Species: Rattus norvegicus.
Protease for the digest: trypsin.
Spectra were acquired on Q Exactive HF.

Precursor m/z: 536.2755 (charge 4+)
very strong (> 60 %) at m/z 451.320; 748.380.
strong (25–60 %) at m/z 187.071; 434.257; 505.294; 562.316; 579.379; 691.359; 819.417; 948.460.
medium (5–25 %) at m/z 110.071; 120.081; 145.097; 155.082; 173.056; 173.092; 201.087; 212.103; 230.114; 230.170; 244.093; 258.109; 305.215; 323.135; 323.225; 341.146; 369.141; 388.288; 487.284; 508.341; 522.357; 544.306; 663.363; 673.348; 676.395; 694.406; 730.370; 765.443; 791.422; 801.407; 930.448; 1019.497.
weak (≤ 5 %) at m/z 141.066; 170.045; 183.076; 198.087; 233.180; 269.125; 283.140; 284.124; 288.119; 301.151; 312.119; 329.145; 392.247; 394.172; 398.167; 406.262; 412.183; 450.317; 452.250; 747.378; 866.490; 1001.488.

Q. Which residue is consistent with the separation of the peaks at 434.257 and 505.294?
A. A difference of 71.037 is observed; it matches alanine (A), residue mass 71.037.

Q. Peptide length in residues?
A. 17 amino acid residues.

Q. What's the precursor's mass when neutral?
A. A neutral mass of 2141.073 Da follows from (m/z − 1.00728) × 4.

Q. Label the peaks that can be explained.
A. 451.32 = y1 +K[+304.2071] | 522.36 = y2 +A | 579.38 = y3 +G | 694.41 = y4 +D | 765.44 = y5 +A | 866.49 = y6 +T | 434.26 = b1 +[+304.2071]-E | 505.29 = b2 +A | 562.32 = b3 +G | 691.36 = b4 +E | 748.38 = b5 +G | 819.42 = b6 +A | 948.46 = b7 +E | 1019.50 = b8 +A | 676.40 = y4-H2O | 487.28 = b2-H2O | 544.31 = b3-H2O | 673.35 = b4-H2O | 730.37 = b5-H2O | 801.41 = b6-H2O | 930.45 = b7-H2O | 1001.49 = b8-H2O | 406.26 = a1 | 663.36 = a4 | 791.42 = a6 | 145.10 = int(AT-CO) | 155.08 = int(AT-H2O) | 173.06 = int(DG) | 173.09 = int(AT) | 183.08 = int(AE-H2O) | 187.07 = int(GE) | 201.09 = int(AE) | 212.10 = int(GAT-H2O) | 230.11 = int(GAT) | 244.09 = int(GEG) | 258.11 = int(AGE) | 288.12 = int(TAD) | 301.15 = int(GATA) | 329.15 = int(GAEA) | 305.22 = intact tag

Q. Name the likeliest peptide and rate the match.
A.
#1 [+304.2071]-EAGEGAEAEGATADGAK[+304.2071], probability 0.99

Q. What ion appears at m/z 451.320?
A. m/z 451.320 is labelled y1, which refers to the last residue (K), charge 1+.

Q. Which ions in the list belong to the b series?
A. b1, b2, b3, b4, b5, b6, b7 and b8.